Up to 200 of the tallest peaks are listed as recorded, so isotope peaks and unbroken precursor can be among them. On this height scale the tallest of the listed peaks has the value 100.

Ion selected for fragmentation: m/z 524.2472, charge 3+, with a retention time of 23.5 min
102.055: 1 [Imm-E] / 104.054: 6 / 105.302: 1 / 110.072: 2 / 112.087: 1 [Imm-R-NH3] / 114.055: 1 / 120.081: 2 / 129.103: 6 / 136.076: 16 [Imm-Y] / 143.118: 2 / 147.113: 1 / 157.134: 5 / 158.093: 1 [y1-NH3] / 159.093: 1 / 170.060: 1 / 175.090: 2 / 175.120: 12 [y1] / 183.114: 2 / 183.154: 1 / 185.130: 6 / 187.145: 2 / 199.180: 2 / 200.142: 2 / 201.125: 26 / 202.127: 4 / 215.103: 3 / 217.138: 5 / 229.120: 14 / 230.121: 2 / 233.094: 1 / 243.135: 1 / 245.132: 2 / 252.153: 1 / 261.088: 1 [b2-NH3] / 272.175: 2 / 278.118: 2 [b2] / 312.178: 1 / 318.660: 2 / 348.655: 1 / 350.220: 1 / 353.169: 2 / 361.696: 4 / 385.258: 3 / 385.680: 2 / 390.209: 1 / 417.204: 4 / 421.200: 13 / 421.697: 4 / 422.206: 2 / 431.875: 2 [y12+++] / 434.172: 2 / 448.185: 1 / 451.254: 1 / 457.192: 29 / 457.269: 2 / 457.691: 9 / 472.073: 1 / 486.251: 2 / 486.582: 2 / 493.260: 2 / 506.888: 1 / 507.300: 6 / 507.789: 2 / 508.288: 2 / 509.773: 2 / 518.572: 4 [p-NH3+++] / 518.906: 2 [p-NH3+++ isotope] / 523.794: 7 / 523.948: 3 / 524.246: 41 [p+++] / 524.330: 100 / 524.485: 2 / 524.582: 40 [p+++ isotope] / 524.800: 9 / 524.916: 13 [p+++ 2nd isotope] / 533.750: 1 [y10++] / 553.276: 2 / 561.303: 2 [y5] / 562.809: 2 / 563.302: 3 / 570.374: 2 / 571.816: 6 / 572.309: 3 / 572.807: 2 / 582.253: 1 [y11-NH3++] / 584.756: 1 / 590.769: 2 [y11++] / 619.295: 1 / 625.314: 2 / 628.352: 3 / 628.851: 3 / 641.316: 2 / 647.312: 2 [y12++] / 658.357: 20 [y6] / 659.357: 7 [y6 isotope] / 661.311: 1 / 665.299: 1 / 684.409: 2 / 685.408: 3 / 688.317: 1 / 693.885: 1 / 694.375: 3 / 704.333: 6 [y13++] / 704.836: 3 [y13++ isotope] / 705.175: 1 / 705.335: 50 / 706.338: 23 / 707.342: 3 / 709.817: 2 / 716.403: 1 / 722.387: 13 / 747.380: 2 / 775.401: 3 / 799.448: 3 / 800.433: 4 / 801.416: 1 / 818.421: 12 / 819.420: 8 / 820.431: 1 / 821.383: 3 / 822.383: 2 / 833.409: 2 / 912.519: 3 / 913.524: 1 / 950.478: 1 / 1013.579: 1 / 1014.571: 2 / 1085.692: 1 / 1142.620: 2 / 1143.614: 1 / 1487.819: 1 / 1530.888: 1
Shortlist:
#1 YNINLAADPGETVR + a calcium ion in place of two protons (+37.947 Da) (site open) (90%)
Protein match: Cytochrome-c oxidase (DEACI_0711, A0A8S0WEF1)
Location: 578-591
Observed mass: 1569.720 Da

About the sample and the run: This sample is of Acididesulfobacillus acetoxydans origin. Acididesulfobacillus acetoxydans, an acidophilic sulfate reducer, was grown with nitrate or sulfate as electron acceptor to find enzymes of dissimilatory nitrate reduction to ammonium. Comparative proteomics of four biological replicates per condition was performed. Recorded for this sample: strain: DSM 29876; material: cells; medium: anoxic basal medium with glycerol and yeast extract; time: mid-exponential phase; treatment: nitrate as electron acceptor (20 mM nitrate). Cleaved with trypsin. Peptides were fragmented with HCD and the spectra were recorded on Orbitrap Exploris 480.